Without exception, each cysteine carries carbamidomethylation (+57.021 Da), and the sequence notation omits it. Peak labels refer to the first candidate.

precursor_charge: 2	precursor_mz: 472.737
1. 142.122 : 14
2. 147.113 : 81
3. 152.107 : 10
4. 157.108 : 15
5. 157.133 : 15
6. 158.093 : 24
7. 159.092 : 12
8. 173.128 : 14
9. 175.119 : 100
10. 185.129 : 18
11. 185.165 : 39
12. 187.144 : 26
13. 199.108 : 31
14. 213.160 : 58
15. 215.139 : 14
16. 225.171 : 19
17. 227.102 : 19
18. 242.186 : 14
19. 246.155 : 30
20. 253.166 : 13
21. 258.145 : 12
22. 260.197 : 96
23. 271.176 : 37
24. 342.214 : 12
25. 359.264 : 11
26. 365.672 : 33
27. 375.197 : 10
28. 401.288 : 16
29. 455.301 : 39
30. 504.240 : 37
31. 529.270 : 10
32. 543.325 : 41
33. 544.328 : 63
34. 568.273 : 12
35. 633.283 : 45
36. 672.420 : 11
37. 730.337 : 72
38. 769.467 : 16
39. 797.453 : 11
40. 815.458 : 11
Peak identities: 175.12 is y1 +R | 246.16 is y2 +A | 375.20 is y3 +E | 504.24 is y4 +E | 633.28 is y5 +E | 730.34 is y6 +P | 365.67 is y6²⁺ | 215.14 is b2 +LT | 157.11 is y1-H2O | 158.09 is y1-NH3 | 187.14 is a2
Best candidate: LTPEEEAR
P(correct): 99%
Modified residues: none
Chemical formula: C39H65N11O16
Explained intensity: 35%
Backbone bonds with an ion: 6 of 7
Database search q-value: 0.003
Measured neutral mass: 943.459 Da
Order not shown by the fragments: L1-T2

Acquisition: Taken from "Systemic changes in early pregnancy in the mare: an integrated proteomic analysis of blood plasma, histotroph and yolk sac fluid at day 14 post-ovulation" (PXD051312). The sample originates from Equus caballus. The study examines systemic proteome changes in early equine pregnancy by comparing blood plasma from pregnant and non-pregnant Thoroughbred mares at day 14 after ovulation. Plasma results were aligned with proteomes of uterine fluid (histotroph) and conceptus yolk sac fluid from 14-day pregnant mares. The digesting enzyme was trypsin. The technique used to fragment the peptides was HCD.